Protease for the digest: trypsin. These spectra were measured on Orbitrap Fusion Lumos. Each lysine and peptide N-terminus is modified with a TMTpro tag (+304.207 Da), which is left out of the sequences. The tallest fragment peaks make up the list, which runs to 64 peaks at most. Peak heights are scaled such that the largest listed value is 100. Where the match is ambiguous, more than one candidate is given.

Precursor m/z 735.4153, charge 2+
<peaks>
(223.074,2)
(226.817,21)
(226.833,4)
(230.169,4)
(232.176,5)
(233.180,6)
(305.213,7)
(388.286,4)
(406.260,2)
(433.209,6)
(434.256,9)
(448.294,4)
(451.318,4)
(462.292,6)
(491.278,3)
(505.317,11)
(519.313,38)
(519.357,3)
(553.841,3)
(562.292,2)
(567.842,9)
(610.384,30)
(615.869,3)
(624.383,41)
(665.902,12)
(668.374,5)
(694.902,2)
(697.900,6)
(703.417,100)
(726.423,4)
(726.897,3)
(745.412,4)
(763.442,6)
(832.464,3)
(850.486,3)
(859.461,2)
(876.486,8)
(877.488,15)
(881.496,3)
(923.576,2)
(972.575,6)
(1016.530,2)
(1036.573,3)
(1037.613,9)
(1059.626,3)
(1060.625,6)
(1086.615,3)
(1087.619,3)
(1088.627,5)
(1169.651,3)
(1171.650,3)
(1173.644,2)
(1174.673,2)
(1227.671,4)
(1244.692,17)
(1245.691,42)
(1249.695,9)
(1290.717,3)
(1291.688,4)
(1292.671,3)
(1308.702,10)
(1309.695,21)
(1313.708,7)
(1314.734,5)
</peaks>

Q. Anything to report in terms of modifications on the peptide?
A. Yes: oxidation on M7.

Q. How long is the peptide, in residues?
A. 8 amino acid residues.

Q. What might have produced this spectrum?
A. EGKNPLM(+15.99)G, probability 99%

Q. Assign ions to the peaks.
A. 223.074 [y2] | 305.213 [whole tag] | 406.260 [a1] | 433.209 [y4] | 434.256 [b1] | 491.278 [b2] | 519.313 [b4++] | 567.842 [b5++] | 615.869 [b6-NH3++] | 624.383 [b6++] | 697.900 [b7++] | 703.417 [precursor-CH4SO++] | 726.897 [precursor-NH3++] | 923.576 [b3] | 972.575 [y7-CH4SO] | 1036.573 [y7] | 1037.613 [b4]